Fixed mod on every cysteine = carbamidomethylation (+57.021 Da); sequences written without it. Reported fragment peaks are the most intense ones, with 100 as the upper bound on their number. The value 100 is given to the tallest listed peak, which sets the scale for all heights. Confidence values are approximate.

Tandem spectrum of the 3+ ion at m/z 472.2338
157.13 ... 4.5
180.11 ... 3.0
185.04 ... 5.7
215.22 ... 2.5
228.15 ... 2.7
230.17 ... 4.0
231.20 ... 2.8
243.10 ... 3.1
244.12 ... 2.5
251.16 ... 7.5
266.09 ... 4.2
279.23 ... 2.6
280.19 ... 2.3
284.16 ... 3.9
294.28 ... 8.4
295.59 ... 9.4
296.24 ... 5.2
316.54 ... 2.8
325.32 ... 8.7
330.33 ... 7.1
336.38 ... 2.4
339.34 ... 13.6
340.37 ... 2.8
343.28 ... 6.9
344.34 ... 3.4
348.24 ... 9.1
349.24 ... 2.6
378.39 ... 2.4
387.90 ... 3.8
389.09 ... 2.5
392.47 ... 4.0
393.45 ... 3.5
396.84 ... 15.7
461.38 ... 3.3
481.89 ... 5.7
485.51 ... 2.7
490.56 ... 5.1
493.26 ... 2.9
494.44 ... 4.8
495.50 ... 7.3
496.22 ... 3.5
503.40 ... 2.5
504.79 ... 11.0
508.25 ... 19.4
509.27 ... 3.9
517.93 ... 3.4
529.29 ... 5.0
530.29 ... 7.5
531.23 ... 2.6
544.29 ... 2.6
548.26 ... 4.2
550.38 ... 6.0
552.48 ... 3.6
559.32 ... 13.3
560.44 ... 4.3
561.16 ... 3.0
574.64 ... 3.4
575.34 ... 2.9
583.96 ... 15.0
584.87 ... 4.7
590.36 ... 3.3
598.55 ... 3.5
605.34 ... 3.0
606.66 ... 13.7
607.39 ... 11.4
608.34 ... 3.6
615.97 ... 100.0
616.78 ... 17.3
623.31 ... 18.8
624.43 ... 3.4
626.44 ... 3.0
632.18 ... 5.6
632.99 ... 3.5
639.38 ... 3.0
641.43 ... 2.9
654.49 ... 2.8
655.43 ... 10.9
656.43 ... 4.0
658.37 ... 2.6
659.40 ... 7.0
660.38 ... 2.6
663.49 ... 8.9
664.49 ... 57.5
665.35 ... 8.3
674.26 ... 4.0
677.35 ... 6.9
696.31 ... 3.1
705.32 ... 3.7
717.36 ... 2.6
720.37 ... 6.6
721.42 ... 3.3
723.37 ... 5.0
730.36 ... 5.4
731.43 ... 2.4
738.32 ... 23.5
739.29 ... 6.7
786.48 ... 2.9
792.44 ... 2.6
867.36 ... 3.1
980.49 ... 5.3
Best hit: SPLHLEDDTIM(ox)K - 99%
Modifications: oxidation on M11; Monoisotopic mass: 1413.6810 Da; Share of listed intensity explained: 47%; Protein's organism: Bdellovibrio bacteriovorus; Stretches of unproven order: M11-K12
Peak labels:
| m/z | ion |
|---|---|
| 185.04 | b2 |
| 294.28 | y2 |
| 339.34 | b6²⁺ |
| 396.84 | b7²⁺ |
| 504.79 | b9²⁺ |
| 508.25 | y4 |
| 509.27 | y4 13C |
| 548.26 | b5 |
| 559.32 | y9²⁺ |
| 615.97 | y10²⁺ |
| 623.31 | y5 |
| 624.43 | y5 13C |
| 655.43 | y11-H2O²⁺ |
| 664.49 | y11²⁺ |
| 677.35 | b6 |
| 738.32 | y6 |
| 739.29 | y6 13C |
| 792.44 | b7 |
| 867.36 | y7 |
| 980.49 | y8 |

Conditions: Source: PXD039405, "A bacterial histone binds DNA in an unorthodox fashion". Conditions of this sample: organism: Bdellovibrio bacteriovorus; material: cells; extract: sucrose gradient top fraction (soluble cytosolic proteins); method: LTQ Orbitrap Velos, CID, 120 min stepped gradient. The proteins underwent trypsin digestion. The technique used to fragment the peptides was CID. Low-resolution MS/MS; allow 0.5 m/z on fragment masses.